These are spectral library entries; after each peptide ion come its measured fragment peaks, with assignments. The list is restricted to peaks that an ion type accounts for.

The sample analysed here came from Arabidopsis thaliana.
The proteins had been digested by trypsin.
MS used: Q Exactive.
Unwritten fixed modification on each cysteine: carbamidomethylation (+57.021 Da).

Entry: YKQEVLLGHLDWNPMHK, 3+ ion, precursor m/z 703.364
(147.113 | 37) (y1);
(159.091 | 4) (W immonium);
(167.093 | 10) (internal GH-28);
(195.088 | 9) (internal GH);
(201.122 | 25) (internal EV-28);
(229.119 | 20) (internal EV);
(230.114 | 10) (internal QE-28);
(240.097 | 10) (internal QE-18);
(258.108 | 61) (internal QE);
(266.161 | 53) (y2-18);
(275.138 | 18) (b4^2);
(284.172 | 100) (y2);
(292.166 | 46) (b2);
(308.173 | 18) (internal LGH);
(339.166 | 11) (internal QEV-18);
(357.177 | 51) (internal QEV);
(420.224 | 29) (b3);
(423.197 | 11) (internal GHLD);
(512.265 | 94) (y4);
(609.279 | 9) (y5-17);
(626.310 | 24) (y5);
(812.386 | 44) (y6);
(836.418 | 16) (y14-17^2);
(927.416 | 63) (y7);
(1040.496 | 41) (y8);
(1234.577 | 53) (y10);
(1347.667 | 12) (y11)
Match confidence: 0.99